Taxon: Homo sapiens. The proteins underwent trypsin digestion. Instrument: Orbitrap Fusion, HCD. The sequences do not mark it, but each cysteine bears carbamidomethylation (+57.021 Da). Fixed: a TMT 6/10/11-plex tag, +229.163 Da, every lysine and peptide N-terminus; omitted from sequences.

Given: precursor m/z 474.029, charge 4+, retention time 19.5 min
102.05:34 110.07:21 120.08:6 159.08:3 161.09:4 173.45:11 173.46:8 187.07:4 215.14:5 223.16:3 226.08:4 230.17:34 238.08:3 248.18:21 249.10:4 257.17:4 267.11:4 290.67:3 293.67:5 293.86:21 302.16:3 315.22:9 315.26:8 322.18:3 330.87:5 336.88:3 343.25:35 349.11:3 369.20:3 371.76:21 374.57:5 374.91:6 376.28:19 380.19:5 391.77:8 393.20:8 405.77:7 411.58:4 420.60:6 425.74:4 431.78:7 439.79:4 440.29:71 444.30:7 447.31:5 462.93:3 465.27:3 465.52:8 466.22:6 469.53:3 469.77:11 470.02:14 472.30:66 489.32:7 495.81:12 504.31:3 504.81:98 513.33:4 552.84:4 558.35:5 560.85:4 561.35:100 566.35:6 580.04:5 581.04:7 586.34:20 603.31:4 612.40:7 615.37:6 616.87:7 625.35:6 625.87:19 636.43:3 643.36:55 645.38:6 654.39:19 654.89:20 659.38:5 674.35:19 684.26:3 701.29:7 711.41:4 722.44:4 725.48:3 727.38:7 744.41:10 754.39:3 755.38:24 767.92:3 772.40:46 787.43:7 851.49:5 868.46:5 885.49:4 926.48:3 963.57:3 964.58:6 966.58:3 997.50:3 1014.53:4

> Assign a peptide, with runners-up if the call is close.
LENGELEHIRPK
Confidence: near certain
Other possibilities: none

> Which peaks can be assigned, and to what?
102.05 = imm. E, 110.07 = imm. H, 159.08 = internal-GE-CO, 187.07 = internal-GE, 230.17 = whole tag, 249.10 = internal-EH-H2O, 267.11 = internal-EH, 293.86 = y5³⁺, 315.22 = y3²⁺, 315.26 = a1, 336.88 = y6³⁺, 343.25 = b1, 371.76 = y4²⁺, 374.57 = y7³⁺, 374.91 = y7³⁺ isotope, 376.28 = y1, 380.19 = internal-LEH, 431.78 = y5-NH3²⁺, 440.29 = y5²⁺, 444.30 = a2, 469.53 = p-H2O⁴⁺, 469.77 = p-NH3⁴⁺, 470.02 = p-NH3⁴⁺ isotope, 472.30 = b2, 495.81 = y6-H2O²⁺, 504.81 = y6²⁺, 552.84 = y7-NH3²⁺, 558.35 = a3, 561.35 = y7²⁺, 586.34 = b3, 612.40 = y3-NH3, 615.37 = a4, 616.87 = y8-H2O²⁺, 625.35 = b4-H2O, 625.87 = y8²⁺, 643.36 = b4, 645.38 = y9-H2O²⁺, 654.39 = y9²⁺, 654.89 = y9²⁺ isotope, 711.41 = y10²⁺, 725.48 = y4-NH3, 744.41 = a5, 754.39 = b5-H2O, 755.38 = b5-NH3, 772.40 = b5, 868.46 = b6-NH3, 885.49 = b6, 997.50 = b7-NH3, 1014.53 = b7

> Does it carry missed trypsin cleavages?
Zero missed sites.

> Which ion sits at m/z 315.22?
Ion: y3²⁺. m/z: 315.22. Corresponds to the last 3 residues (RPK), charge 2+.